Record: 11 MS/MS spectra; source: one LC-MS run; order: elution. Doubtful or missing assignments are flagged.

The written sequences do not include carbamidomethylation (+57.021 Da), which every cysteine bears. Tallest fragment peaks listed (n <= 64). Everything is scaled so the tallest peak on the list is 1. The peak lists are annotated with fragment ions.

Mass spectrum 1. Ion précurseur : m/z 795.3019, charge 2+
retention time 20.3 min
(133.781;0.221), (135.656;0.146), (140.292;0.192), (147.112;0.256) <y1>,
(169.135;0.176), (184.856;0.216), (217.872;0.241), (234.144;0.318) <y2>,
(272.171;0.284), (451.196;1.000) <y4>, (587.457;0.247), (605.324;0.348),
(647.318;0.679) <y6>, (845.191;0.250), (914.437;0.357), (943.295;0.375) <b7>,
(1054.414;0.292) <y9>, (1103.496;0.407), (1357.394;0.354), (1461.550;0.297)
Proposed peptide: KSCCSCCPVGCSK, high
Chemical formula: C58H100N20O22S5
Theoretical neutral mass: 1588.5925 Da
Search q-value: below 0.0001
Order not fixed by the main ion series: K1-C4, S5-C7, P8-V9, G10-C11

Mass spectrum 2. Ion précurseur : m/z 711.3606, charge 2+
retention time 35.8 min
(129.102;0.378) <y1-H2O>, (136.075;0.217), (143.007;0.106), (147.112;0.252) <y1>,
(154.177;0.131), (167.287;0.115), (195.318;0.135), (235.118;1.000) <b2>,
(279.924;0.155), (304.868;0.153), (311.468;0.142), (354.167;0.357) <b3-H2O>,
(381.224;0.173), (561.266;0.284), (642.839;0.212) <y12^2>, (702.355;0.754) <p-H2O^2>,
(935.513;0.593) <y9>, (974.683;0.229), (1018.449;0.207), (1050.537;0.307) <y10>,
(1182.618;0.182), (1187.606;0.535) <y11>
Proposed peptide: HPHDPSFLLSGSK, high
Chemical formula: C64H96N18O19
Theoretical neutral mass: 1420.7099 Da
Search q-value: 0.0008
Order not fixed by the main ion series: P5-S12

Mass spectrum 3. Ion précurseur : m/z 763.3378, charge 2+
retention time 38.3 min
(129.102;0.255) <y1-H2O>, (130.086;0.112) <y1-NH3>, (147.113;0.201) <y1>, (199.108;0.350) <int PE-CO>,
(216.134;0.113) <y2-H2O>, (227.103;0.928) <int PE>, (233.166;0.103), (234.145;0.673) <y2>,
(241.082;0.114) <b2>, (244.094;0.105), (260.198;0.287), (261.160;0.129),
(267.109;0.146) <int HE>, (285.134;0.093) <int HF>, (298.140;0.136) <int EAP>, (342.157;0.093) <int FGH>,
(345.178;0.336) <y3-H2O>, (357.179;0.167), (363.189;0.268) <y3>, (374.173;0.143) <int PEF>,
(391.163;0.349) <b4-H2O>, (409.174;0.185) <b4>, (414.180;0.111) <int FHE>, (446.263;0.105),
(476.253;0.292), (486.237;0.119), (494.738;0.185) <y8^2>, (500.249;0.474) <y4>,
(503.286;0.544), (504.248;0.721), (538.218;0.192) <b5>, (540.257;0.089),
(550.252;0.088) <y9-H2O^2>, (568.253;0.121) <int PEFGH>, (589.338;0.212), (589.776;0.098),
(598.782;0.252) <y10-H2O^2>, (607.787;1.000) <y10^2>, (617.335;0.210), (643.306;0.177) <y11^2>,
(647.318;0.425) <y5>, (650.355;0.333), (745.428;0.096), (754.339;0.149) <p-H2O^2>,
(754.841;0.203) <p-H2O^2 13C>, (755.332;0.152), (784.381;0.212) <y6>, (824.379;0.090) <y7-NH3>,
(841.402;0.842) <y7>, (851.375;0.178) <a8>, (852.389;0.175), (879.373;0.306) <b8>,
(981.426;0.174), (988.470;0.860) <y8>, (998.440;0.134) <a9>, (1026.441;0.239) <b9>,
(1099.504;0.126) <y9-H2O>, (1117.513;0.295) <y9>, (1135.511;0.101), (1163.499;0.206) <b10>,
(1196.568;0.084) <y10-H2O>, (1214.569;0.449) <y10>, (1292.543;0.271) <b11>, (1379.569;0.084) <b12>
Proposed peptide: (-17.03)-QEAPEFGHFHESK, very high
Chemical formula: C69H92N18O22
Theoretical neutral mass: 1524.6634 Da
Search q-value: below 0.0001
Order not fixed by the main ion series: Q1-E2

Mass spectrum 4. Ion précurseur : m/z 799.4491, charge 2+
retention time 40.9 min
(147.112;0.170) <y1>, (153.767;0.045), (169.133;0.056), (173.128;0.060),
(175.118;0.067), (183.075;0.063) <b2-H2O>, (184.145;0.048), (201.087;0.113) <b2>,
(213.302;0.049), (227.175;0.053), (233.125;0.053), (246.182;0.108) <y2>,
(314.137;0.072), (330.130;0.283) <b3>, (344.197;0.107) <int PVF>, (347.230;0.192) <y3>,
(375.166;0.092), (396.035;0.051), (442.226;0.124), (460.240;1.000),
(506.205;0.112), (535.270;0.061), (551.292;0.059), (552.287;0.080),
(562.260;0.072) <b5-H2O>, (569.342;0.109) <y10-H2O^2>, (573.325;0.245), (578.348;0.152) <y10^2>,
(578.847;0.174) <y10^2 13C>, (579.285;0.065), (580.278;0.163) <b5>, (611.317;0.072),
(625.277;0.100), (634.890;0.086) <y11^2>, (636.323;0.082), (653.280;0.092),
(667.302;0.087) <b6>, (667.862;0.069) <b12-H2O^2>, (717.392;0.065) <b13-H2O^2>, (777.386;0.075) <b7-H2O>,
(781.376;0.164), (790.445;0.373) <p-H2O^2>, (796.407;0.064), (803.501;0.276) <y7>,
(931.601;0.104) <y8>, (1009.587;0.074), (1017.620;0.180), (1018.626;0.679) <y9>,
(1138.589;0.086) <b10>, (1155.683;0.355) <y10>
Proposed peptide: EAEIHSKPVFITVK, very high
Chemical formula: C74H120N18O21
Theoretical neutral mass: 1596.8875 Da
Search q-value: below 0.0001
Order not fixed by the main ion series: E1-A2, P8-F10

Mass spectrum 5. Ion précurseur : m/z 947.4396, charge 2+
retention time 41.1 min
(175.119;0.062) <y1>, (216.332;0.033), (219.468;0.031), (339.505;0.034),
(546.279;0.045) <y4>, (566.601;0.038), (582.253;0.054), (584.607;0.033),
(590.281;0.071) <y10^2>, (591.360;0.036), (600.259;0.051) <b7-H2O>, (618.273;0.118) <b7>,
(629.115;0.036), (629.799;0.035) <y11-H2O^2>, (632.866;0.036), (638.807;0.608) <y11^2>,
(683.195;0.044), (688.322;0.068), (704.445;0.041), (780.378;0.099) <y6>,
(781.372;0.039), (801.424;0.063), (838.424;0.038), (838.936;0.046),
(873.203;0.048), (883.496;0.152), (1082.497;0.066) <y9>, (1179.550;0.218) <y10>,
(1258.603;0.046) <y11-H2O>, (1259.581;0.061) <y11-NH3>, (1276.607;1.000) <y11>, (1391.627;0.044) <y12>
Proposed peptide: LGGSTSDPPSSQSFSFHR, high
Chemical formula: C81H120N24O29
Theoretical neutral mass: 1892.8653 Da
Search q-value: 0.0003
Order not fixed by the main ion series: L1-S6, S10-Q12, S13-F14, S15-H17

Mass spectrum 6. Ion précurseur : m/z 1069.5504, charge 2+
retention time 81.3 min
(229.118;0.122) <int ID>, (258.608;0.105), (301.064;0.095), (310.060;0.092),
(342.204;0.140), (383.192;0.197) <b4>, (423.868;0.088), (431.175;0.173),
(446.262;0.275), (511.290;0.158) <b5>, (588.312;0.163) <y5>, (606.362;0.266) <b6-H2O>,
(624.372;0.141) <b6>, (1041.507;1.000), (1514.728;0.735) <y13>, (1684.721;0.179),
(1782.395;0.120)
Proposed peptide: PGIDKLPIEETLEDSPQTR, low

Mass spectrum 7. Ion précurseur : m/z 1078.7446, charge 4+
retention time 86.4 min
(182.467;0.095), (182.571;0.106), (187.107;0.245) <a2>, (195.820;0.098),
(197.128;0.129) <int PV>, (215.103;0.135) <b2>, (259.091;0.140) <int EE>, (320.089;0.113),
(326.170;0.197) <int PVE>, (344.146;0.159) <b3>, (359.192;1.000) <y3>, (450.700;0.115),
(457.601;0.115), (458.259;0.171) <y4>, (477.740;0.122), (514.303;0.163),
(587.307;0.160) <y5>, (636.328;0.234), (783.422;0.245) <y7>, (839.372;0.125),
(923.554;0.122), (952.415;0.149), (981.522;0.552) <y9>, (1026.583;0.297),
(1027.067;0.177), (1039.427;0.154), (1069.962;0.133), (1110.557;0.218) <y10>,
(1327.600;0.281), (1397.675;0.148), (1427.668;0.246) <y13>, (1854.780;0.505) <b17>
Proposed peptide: DVEETELSAEHSPETAEPSTDVTSTELTSEEPTPVEVPDK, high
Chemical formula: C180H283N43O79
Theoretical neutral mass: 4310.9449 Da
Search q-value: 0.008
Order not fixed by the main ion series: D1-V2, E4-E17, P18-L27, T28-E30, P32-T33, P34-V35, P38-K40

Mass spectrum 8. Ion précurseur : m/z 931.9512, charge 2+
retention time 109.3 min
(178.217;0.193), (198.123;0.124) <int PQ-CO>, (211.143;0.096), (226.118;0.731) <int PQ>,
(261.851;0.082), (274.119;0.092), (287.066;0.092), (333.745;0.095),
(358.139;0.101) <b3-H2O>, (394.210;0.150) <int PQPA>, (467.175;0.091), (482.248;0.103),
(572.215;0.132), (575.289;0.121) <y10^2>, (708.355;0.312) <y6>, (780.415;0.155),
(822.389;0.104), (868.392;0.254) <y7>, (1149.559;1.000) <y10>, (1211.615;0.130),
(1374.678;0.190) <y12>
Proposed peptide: (-17.03)-QTYLPQPAICPDSVYK, high
Chemical formula: C85H127N19O26S
Theoretical neutral mass: 1861.8920 Da
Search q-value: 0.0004
Order not fixed by the main ion series: Q1-L4, P5-Q6, P7-I9, P11-K16

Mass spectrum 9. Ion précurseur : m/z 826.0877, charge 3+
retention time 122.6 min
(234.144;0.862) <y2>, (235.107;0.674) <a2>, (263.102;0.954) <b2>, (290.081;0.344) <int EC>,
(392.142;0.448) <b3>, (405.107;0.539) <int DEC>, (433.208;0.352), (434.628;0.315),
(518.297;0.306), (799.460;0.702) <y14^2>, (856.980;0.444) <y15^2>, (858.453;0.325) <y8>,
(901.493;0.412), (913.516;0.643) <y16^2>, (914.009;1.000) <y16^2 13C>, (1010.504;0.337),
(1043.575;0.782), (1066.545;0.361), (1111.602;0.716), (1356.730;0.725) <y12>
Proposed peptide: FDECVLDKLGWVRPDLGELSK, high
Chemical formula: C111H174N28O34S
Theoretical neutral mass: 2475.2468 Da
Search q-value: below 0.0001
Order not fixed by the main ion series: F1-D2, C4-V5, K8-L9, G10-R13, P14-L19, S20-K21

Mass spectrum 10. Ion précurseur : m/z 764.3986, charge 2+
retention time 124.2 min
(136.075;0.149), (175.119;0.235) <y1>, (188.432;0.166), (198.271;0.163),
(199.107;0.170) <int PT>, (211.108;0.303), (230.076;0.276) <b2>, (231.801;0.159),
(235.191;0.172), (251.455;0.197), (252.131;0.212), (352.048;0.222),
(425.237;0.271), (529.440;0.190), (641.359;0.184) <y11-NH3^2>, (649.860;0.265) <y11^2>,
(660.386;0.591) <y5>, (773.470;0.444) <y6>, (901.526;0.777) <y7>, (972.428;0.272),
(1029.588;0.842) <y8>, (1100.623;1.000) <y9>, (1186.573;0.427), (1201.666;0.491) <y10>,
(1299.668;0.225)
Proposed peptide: DNPTAQQIMQLLR, very high
Chemical formula: C64H110N20O21S
Theoretical neutral mass: 1526.7875 Da
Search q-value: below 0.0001
Order not fixed by the main ion series: D1-N2, M9-L12

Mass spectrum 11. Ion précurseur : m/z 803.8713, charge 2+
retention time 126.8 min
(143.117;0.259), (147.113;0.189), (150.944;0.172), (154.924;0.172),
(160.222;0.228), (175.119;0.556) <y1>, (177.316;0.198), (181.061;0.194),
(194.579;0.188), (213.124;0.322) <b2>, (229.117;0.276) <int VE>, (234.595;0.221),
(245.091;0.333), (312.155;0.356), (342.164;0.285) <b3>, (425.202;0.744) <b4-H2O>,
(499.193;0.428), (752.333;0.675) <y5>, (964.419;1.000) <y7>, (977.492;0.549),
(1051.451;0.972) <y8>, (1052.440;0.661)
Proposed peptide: (+42.01)-AVETLSPDWEFDR, very high
Chemical formula: C72H103N17O25
Theoretical neutral mass: 1605.7311 Da
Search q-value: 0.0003
Order not fixed by the main ion series: A1-V2, T4-L5, P7-D8, W9-D12

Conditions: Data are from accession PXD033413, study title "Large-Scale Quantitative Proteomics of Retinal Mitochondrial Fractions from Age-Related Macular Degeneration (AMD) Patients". The sample originates from Homo sapiens. Sample conditions: material: retinal pigment epithelium, organelle-enriched fraction; clinical group: no AMD (Minnesota Grading System stage 1). The protease used was trypsin. What were the spectra measured on? Orbitrap Fusion Lumos.